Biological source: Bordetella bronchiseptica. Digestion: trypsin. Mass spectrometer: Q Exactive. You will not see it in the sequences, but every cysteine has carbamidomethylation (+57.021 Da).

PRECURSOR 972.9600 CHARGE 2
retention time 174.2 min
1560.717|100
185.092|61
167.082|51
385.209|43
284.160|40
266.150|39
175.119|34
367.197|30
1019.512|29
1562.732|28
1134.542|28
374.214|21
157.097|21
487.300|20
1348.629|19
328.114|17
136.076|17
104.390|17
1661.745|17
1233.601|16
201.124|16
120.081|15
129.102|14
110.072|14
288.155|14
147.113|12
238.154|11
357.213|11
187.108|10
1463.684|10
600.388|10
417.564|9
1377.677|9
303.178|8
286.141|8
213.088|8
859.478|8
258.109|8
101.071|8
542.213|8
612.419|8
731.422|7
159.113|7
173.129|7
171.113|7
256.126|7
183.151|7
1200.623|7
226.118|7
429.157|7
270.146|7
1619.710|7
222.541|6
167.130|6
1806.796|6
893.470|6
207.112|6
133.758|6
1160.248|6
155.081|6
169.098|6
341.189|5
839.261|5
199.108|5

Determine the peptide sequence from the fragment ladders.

The precursor ion (m/z 972.9600, charge 2+) has a neutral mass of 1943.905 Da.

y ions read from the C-terminal end; the starting point is water plus a proton (19.018):
y1 175.119: +156.101 = R
y2 303.178: +128.059 = Q
y3 374.214: +71.036 = A
y4 487.300: +113.086 = L/I
y5 600.388: +113.088 = L/I
y6 731.422: +131.034 = M
y7 859.478: +128.056 = Q
y8 1019.512: +160.034 = C(+57.02)
y9 1134.542: +115.030 = D
y10 1233.601: +99.059 = V
y11 1348.629: +115.028 = D
y13 1560.717: +212.088 = a gap that may be D + P (this step gives no order)
y14 1661.745: +101.028 = T
The whole peptide (MH+) lies 283.17 above the last y ion, matching an unresolved gap

b ladder, read from the N-terminal end, beginning with a proton (1.007):
b2 185.092: +184.085 = a gap that may be P + S (this step gives no order)
b3 284.160: +99.068 = V
b4 385.209: +101.049 = T

What the steps support is [184.085 Da]VT[212.088 Da]DVDCQMLLAQR; they leave the rest open. L = Leu or Ile.

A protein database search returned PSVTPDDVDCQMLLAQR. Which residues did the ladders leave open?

184.085 = PS (calculated 184.085)
212.088 = PD (calculated 212.080)
Peptide mass: 1943.908 Da (calculated).

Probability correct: 99%
Peak assignments: 101.071 is imm(Q) | 157.097 is a2 | 159.113 is internal SV-28 | 167.082 is b2-18 | 169.098 is internal SV-18 | 171.113 is internal TP-28 | 173.129 is internal VT-28 | 175.119 is y1 | 185.092 is b2 | 187.108 is internal SV | 199.108 is internal TP | 201.124 is internal VT | 213.088 is internal PD | 266.150 is b3-18 | 270.146 is internal SVT-18 | 284.160 is b3 | 288.155 is internal SVT | 303.178 is y2 | 328.114 is internal PDD | 357.213 is a4 | 367.197 is b4-18 | 374.214 is y3 | 385.209 is b4 | 487.300 is y4 | 542.213 is internal PDDVD | 600.388 is y5 | 731.422 is y6 | 859.478 is y7 | 1019.512 is y8 | 1134.542 is y9 | 1233.601 is y10 | 1348.629 is y11 | 1463.684 is y12 | 1560.717 is y13 | 1661.745 is y14